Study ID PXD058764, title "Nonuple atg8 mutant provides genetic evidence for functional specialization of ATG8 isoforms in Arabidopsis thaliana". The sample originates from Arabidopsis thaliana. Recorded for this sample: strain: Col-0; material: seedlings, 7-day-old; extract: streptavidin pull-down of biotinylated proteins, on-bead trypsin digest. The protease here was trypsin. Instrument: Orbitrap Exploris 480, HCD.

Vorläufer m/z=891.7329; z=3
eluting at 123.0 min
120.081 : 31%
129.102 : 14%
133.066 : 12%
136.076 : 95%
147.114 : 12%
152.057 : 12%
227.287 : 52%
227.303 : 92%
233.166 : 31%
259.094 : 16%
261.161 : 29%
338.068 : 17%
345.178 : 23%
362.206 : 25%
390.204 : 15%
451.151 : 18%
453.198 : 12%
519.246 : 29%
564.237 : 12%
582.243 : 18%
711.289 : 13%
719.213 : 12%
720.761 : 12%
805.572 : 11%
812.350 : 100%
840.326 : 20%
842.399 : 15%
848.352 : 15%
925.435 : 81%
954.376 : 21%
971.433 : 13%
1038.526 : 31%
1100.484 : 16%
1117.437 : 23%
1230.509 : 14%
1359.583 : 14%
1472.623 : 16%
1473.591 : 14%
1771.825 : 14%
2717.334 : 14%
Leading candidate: FLEEPPEEEEENYILGC[Methylthio]MIQSK (99%)
PTMs: methylthio (MMTS) blocking on C17
Monoisotopic mass: 2672.1696 Da
Precursor mass error: +2.7 ppm
Bonds covered: 12 of 21
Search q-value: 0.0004
Residues the ladder does not order: F1-L2, P5-E7, E10-N12, G16-I19, Q20-S21
What each peak is: imm. F (120.081) | y1-H2O (129.102) | imm. Y (136.076) | y1 (147.114) | a2 (233.166) | EE internal (259.094) | b2 (261.161) | GC[Methylthio]M internal (338.068) | y3-NH3 (345.178) | y3 (362.206) | b3 (390.204) | LGC[Methylthio]M internal (451.151) | EEPP internal (453.198) | b4 (519.246) | PPEEE internal (582.243) | PPEEEE internal (711.289) | y7 (812.350) | b7 (842.399) | y8 (925.435) | b8 (971.433) | y9 (1038.526) | b9 (1100.484) | b12 (1472.623)